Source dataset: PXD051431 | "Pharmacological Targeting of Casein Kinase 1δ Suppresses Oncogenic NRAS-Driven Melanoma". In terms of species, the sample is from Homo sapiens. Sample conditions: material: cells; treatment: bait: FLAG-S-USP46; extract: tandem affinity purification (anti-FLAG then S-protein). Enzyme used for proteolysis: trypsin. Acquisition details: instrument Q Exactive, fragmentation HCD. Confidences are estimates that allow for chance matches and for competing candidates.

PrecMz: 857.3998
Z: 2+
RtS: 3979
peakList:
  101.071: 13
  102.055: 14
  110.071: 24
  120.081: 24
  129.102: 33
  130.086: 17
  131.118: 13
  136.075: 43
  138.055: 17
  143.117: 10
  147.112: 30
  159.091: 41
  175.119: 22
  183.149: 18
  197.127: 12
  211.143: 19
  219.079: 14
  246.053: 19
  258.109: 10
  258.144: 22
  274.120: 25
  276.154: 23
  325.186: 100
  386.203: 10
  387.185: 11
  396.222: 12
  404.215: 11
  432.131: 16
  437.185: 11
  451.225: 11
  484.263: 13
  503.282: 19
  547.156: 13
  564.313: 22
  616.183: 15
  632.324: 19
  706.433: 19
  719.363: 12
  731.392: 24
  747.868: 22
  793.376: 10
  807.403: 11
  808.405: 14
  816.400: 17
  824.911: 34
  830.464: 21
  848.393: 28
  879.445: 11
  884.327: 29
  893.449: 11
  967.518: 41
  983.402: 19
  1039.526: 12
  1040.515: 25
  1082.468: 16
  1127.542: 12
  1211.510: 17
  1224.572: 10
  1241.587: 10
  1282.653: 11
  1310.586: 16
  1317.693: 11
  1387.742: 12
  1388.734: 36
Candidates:
1) (fo)-GC(cam)WDSIHVVEVQEK | 90%
Mods: formylation on the N-terminus and carbamidomethylation on C2
Elemental formula: C74H112N20O25S
Backbone bonds with an ion: 11 of 13
Protein's organism: Homo sapiens
Measured neutral mass: 1712.785 Da
Labelled peaks:
mz,ion
101.071,imm(Q)
102.055,imm(E)
110.071,imm(H)
129.102,y1-18
130.086,y1-17
147.112,y1
159.091,imm(W)
246.053,b2
258.109,internal QE
258.144,y2-18
276.154,y2
386.203,y3-18
387.185,y3-17
404.215,y3
432.131,b3
484.263,y8^2
503.282,y4
547.156,b4
616.183,b5-18
632.324,y5
731.392,y6
830.464,y7
848.393,p-18^2
884.327,b7
967.518,y8
983.402,b8
1082.468,b9
1211.510,b10
1282.653,y11
1310.586,b11